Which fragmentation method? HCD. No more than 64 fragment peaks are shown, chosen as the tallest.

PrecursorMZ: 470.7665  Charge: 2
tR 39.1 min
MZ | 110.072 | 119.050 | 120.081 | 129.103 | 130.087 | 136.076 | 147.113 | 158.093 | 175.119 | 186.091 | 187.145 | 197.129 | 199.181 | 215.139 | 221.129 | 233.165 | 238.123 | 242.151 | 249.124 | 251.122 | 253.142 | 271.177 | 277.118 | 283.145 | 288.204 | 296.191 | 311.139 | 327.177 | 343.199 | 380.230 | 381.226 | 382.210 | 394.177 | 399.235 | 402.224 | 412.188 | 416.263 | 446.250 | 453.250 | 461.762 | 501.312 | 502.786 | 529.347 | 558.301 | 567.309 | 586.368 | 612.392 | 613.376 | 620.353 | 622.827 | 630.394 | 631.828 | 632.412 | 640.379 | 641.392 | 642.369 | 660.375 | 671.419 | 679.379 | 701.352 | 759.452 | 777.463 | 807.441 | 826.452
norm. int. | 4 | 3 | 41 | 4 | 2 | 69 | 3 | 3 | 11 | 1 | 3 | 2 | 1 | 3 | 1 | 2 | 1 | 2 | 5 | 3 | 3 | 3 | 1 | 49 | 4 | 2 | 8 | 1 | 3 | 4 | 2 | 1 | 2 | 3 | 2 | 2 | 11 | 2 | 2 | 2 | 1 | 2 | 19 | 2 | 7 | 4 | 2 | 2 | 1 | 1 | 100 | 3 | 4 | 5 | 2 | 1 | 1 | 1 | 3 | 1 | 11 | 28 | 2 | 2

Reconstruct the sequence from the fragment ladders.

The neutral mass calculated from the precursor m/z 470.7665 and charge 2+ is 939.518 Da.

y ions in order from the C-terminus, measured from water plus a proton (19.018):
y1 175.119: +156.101 = R
y2 288.204: +113.085 = L/I
y3 416.263: +128.059 = Q
y4 529.347: +113.084 = L/I
y5 630.394: +101.047 = T
y6 777.463: +147.069 = F
Remainder from the last y ion to MH+: 163.06 = Y

b series, reading in from the N-terminus, initial value a proton (1.007):
b2 311.139: +310.132 = perhaps F + Y (order unknown)
b3 412.188: +101.049 = T

YFTLQIR matches; calculated mass 939.518 Da. The steps do not tell L from I, so the letters chosen there are not shown by the ladders.

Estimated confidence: very high, 99%
Matched peaks: 175.119 [y1 +R], 288.204 [y2 +I], 416.263 [y3 +Q], 529.347 [y4 +L], 630.394 [y5 +T], 777.463 [y6 +F], 311.139 [b2 +YF], 412.188 [b3 +T], 158.093 [y1-NH3], 271.177 [y2-NH3], 399.235 [y3-NH3], 759.452 [y6-H2O], 380.230 [y6-H2O++], 394.177 [b3-H2O], 283.145 [a2], 461.762 [p-H2O++], 187.145 [int. TL-CO], 197.129 [int. TL-H2O], 215.139 [int. TL], 221.129 [int. FT-CO], 242.151 [int. LQ], 249.124 [int. FT], 343.199 [int. TLQ], 120.081 [imm. F], 136.076 [imm. Y]